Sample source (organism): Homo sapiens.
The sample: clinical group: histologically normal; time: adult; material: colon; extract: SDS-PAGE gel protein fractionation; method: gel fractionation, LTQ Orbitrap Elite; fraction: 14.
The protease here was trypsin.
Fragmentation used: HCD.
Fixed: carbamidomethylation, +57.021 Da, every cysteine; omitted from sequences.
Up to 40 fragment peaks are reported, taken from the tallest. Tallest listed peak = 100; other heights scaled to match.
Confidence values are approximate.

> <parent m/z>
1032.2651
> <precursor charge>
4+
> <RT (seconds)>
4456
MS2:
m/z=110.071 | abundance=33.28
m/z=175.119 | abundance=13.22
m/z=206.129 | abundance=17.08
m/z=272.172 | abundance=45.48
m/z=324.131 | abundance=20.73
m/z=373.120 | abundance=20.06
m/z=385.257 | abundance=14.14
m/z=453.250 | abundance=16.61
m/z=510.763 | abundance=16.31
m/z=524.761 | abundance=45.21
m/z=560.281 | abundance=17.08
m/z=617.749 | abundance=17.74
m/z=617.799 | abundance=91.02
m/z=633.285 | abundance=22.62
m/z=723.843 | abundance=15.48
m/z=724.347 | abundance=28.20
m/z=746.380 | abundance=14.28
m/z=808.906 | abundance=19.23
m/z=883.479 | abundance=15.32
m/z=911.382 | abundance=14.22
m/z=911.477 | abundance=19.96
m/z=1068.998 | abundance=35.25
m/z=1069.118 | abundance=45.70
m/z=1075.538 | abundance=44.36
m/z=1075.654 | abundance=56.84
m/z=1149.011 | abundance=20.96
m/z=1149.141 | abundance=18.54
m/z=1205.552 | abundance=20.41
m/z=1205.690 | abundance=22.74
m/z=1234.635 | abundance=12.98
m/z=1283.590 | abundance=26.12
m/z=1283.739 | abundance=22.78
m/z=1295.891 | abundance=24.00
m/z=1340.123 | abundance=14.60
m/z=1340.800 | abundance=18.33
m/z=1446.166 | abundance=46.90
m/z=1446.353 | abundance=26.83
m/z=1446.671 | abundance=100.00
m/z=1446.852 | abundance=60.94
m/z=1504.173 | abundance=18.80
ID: (ac)-KAPDAGGCLHADPDLGVLCPTGCQLQEALLQQERPIR (weak, 60%)
Measured neutral mass: 4125.031 Da
Fragment annotation:
  110.071 imm(H)
  175.119 y1
  385.257 y3
  1205.690 y10-H2O